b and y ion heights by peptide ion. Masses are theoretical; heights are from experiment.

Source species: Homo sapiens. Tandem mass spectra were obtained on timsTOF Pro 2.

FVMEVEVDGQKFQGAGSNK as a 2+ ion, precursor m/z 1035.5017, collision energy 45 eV
247.144	8	b_2
348.188	38	y_3
378.185	24	b_3
405.209	40	y_4
507.227	23	b_4
533.268	35	y_6
606.296	100	b_5
661.326	43	y_7
735.338	8	b_6
808.395	45	y_8
834.407	19	b_7
936.490	26	y_9
1121.570	31	y_11
1464.708	18	y_14
1537.736	17	b_13

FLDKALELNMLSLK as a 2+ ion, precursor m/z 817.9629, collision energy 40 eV
261.160	32	b_2
347.229	65	y_3
376.187	100	b_3
460.313	75	y_4
504.282	38	b_4
575.319	97	b_5
591.353	58	y_5
688.403	83	b_6
705.396	88	y_6
817.445	20	b_7
818.480	42	y_7
930.529	77	b_8
947.523	86	y_8
1044.572	17	b_9
1060.607	78	y_9
1131.644	17	y_10
1175.613	37	b_10
1374.766	32	y_12
1375.729	20	b_12

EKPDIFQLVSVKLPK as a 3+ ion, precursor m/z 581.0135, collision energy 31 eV
258.145	66	b_2
357.250	58	y_3
385.760	41	y_7^2
485.345	31	y_4
583.309	36	b_5
584.413	66	y_5
636.408	54	y_11^2
671.445	34	y_6
730.377	31	b_6
742.448	81	y_13^2
749.437	64	b_13^2
770.513	64	y_7
883.598	31	y_8
971.520	85	b_8
1011.656	55	y_9
1158.724	31	y_10
1271.809	100	y_11